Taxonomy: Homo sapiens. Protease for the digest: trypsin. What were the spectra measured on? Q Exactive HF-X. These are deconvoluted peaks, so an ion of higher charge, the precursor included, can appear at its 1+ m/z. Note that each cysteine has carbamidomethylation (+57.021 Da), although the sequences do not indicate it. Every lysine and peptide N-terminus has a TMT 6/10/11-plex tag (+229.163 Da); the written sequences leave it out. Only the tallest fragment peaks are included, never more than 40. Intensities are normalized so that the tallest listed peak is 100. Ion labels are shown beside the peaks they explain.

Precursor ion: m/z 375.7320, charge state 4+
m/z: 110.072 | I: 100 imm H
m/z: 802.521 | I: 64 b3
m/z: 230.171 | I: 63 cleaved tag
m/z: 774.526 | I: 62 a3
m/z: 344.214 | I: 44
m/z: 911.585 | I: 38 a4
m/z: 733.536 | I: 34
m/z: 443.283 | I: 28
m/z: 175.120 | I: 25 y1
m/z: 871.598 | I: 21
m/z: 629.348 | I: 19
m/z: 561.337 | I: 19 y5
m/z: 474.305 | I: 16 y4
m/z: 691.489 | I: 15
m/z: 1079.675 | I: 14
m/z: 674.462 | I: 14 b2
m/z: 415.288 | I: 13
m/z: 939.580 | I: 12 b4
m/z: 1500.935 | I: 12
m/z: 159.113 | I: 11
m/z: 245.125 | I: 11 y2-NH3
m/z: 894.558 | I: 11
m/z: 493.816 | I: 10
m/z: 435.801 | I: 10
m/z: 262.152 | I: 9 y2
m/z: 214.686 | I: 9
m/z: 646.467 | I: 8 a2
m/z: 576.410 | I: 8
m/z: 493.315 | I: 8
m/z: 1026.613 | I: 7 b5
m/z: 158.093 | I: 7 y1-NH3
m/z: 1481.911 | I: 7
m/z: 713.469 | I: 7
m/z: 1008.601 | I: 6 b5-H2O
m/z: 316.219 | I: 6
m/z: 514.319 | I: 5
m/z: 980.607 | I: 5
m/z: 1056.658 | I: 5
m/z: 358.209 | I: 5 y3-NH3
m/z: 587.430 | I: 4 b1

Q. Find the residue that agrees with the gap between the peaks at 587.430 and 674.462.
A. The residue mass of serine (S) is 87.032, which matches the gap of 87.032.

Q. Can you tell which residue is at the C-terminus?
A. It is arginine (R).

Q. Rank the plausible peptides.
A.
- KSQHSVLSR - almost certain, 99%

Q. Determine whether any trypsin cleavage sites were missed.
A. Number missed: 1, directly after K1.

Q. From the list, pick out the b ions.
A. b1, b2, b3, b4 and b5.